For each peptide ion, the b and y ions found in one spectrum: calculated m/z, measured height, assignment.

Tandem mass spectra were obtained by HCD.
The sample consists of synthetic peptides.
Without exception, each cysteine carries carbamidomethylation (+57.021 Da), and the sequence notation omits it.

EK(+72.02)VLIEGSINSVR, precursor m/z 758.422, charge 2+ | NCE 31
861.442 <100.0> <y8>; 330.166 <83.8> <b2>; 732.400 <83.0> <y7>; 1087.611 <80.9> <y10>; 974.527 <71.1> <y9>; 429.234 <69.9> <b3>;
1186.679 <51.8> <y11>; 542.318 <25.8> <b4>; 175.119 <18.9> <y1>; 475.262 <12.0> <y4>; 675.378 <9.3> <y6>; 361.219 <8.0> <y3>;
588.346 <6.3> <y5>; 655.403 <4.0> <b5>; 431.225 <2.4> <y8++>; 274.187 <1.6> <y2>; 487.767 <1.4> <y9++>; 928.499 <0.8> <b8>;
1242.658 <0.6> <b11>; 1041.583 <0.6> <b9>; 544.309 <0.2> <y10++>

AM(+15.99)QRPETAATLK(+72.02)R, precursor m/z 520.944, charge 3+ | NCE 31
671.875 <100.0> <y11++>; 660.404 <51.9> <y5>; 589.367 <50.3> <y4>; 503.239 <49.2> <b4>; 175.119 <41.2> <y1>; 731.441 <37.9> <y6>;
488.319 <24.1> <y3>; 375.235 <22.1> <y2>; 219.080 <14.2> <b2>; 451.213 <13.4> <b8++>; 729.335 <13.4> <b6>; 365.171 <13.1> <b6++>;
415.695 <13.0> <b7++>; 830.383 <11.7> <b7>; 972.457 <11.3> <b9>; 832.489 <10.9> <y7>; 244.663 <6.9> <y3++>; 961.531 <5.8> <y8>;
745.393 <5.3> <y12++>; 486.732 <3.5> <b9++>; 901.420 <3.2> <b8>; 529.796 <3.2> <y9++>; 300.650 <2.4> <b5++>; 607.846 <1.8> <y10++>;
1058.584 <1.8> <y9>

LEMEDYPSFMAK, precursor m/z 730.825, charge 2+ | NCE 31
243.134 <100.0> <b2>; 680.344 <72.3> <y6>; 147.113 <66.3> <y1>; 843.407 <38.9> <y7>; 958.434 <31.1> <y8>; 1087.476 <29.0> <y9>;
583.291 <24.7> <y5>; 218.150 <24.5> <y2>; 374.174 <19.9> <b3>; 1218.517 <17.8> <y10>; 503.217 <9.0> <b4>; 349.190 <6.6> <y3>;
544.242 <6.3> <y9++>; 496.259 <2.6> <y4>; 781.307 <1.6> <b6>; 422.207 <1.0> <y7++>

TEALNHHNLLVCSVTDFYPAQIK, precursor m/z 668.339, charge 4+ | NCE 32
556.345 <100.0> <y5>; 572.299 <54.2> <b10++>; 147.113 <48.7> <y1>; 1082.552 <30.6> <y9>; 719.409 <28.4> <y6>; 515.757 <26.4> <b9++>;
917.422 <19.5> <b8>; 804.386 <18.7> <b21+++>; 701.848 <17.3> <b12++>; 902.936 <16.1> <b16++>; 591.314 <14.0> <y10++>; 231.098 <13.2> <b2>;
866.477 <9.7> <y7>; 1030.506 <9.3> <b9>; 491.256 <9.3> <y8++>; 459.293 <8.7> <y4>; 1143.591 <8.5> <b10>; 402.193 <7.5> <b7++>;
459.215 <7.2> <b8++>; 745.364 <6.8> <b13++>; 388.255 <6.2> <y3>; 602.293 <5.9> <b16+++>; 1242.659 <5.6> <b11>; 260.197 <5.5> <y2>;
981.504 <5.3> <y8>; 563.951 <4.6> <b15+++>; 651.316 <4.5> <b17+++>; 877.463 <4.2> <y15++>; 278.676 <4.1> <y5++>; 845.422 <3.2> <b15++>;
764.379 <3.0> <y13++>; 976.470 <2.4> <b17++>; 634.830 <2.2> <y11++>; 1003.014 <1.7> <y17++>; 230.150 <1.3> <y4++>; 541.779 <1.3> <y9++>;
1071.544 <1.3> <y18++>; 621.833 <0.8> <b11++>

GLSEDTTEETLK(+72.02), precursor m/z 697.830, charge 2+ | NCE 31
171.113 <100.0> <b2>; 1008.473 <97.6> <y8>; 1224.548 <73.2> <y10>; 893.446 <57.1> <y7>; 258.145 <47.6> <b3>; 792.399 <46.9> <y6>;
1137.516 <40.0> <y9>; 691.351 <23.8> <y5>; 669.320 <11.8> <y11++>; 562.308 <7.5> <y4>; 603.262 <3.1> <b6>; 396.703 <1.0> <y6++>;
833.352 <0.7> <b8>; 612.778 <0.6> <y10++>

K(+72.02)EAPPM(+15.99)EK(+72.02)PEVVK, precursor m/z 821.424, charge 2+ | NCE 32
621.326 <100.0> <y10++>; 401.203 <64.7> <b3>; 330.166 <37.2> <b2>; 1241.645 <36.0> <y10>; 147.113 <30.5> <y1>; 571.345 <21.1> <y5>;
656.844 <20.1> <y11++>; 1144.592 <18.9> <y9>; 246.181 <14.5> <y2>; 572.800 <10.5> <y9++>; 1312.682 <7.0> <y11>; 1071.503 <6.3> <b8>;
524.273 <4.9> <y8++>; 771.461 <4.4> <y6>; 345.250 <4.0> <y3>; 498.256 <4.0> <b4>; 900.504 <3.9> <y7>; 649.303 <3.0> <b10++>;
742.344 <2.9> <b6>; 871.387 <2.3> <b7>; 748.371 <1.9> <b12++>; 1047.539 <1.8> <y8>; 474.292 <1.5> <y4>; 1441.724 <0.3> <y12>

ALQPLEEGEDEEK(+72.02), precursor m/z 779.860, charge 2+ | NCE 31
1246.532 <100.0> <y10>; 185.128 <48.8> <b2>; 907.353 <23.3> <y7>; 1036.395 <22.2> <y8>; 313.187 <21.2> <b3>; 778.310 <19.4> <y6>;
623.770 <18.6> <y10++>; 592.246 <9.7> <y4>; 1149.479 <9.5> <y9>; 477.219 <5.5> <y3>; 721.289 <4.8> <y5>; 348.177 <3.5> <y2>;
781.409 <2.3> <b7>; 410.240 <1.8> <b4>; 687.799 <1.1> <y11++>; 1374.591 <1.1> <y11>; 575.243 <1.1> <y9++>; 523.324 <0.6> <b5>;
1211.543 <0.4> <b11>; 652.366 <0.2> <b6>

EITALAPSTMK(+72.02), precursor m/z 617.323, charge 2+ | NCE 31
243.134 <100.0> <b2>; 819.428 <90.9> <y7>; 635.307 <89.5> <y5>; 706.344 <73.4> <y6>; 991.513 <51.4> <y9>; 344.182 <42.3> <b3>;
890.465 <24.2> <y8>; 410.218 <12.5> <y7++>; 538.254 <7.4> <y4>; 599.340 <5.7> <b6>; 318.157 <4.4> <y5++>; 496.260 <2.5> <y9++>;
884.472 <1.3> <b9>; 451.222 <1.3> <y3>; 1104.597 <0.5> <y10>; 353.676 <0.2> <y6++>